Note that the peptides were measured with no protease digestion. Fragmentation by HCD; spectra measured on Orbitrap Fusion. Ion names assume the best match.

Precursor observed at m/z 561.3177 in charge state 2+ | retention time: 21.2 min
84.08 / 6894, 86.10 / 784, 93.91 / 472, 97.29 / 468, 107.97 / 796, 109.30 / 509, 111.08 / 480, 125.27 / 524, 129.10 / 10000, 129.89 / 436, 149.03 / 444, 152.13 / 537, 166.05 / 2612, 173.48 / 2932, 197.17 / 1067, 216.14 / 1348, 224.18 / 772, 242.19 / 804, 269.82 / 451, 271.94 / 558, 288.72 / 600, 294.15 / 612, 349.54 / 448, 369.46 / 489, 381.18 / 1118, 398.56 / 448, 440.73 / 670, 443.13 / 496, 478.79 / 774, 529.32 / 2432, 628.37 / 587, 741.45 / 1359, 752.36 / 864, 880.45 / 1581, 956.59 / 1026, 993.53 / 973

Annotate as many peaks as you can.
{"166.05": "y1 +M(+15.99)", "294.15": "y2 +K", "381.18": "y3 +S", "752.36": "y6 +EEI", "880.45": "y7 +K", "440.73": "y7^2+", "993.53": "y8 +L", "242.19": "b2 +KL", "628.37": "b5 +KEE", "741.45": "b6 +I", "956.59": "b8 +SK", "478.79": "b8^2+", "224.18": "b2-18", "529.32": "parent-64^2+", "84.08": "immonium K-17", "86.10": "immonium L/I"}

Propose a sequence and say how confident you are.
KLKEEISKM(+15.99)
ID confidence: 0.99

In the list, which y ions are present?
y1, y2, y3, y6, y7 and y8.

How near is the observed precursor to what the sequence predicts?
Calculated m/z 561.3154 implies an error of +4.1 ppm.

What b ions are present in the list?
b2, b5, b6 and b8.